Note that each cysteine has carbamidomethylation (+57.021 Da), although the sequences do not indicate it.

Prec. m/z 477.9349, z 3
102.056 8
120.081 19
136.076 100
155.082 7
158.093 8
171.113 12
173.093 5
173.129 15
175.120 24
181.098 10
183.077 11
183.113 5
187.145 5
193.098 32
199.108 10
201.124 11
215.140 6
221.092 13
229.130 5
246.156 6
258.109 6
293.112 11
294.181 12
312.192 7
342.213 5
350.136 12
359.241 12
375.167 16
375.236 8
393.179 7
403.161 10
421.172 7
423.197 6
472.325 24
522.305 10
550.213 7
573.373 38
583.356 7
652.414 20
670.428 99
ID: EAGYEVIPTLIAR
Match confidence: confident
Elemental formula: C65H106N16O20 | Calculated mass: 1430.7769 Da | Share of listed intensity explained: 84% | Residues the ladder does not order: E1-G3, V6-I7
What each peak is: 175.120 y1, 246.156 y2, 359.241 y3, 472.325 y4, 573.373 y5, 670.428 y6, 258.109 b3, 421.172 b4, 550.213 b5, 158.093 y1-NH3, 229.130 y2-NH3, 342.213 y3-NH3, 652.414 y6-H2O, 183.077 b2-H2O, 403.161 b4-H2O, 102.056 a1, 173.093 a2, 393.179 a4, 171.113 internal PT-CO, 181.098 internal PT-H2O, 187.145 internal TL-CO, 193.098 internal GY-CO, 199.108 internal PT, 215.140 internal TL, 221.092 internal GY, 293.112 internal YE, 294.181 internal IPT-H2O, 312.192 internal IPT, 350.136 internal GYE, 136.076 immonium Y

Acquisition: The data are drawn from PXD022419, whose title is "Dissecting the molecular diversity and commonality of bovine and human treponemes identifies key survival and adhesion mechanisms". Conditions of this sample: material: cell pellet. Proteins were proteolysed with trypsin. The mass spectrometer was Q Exactive.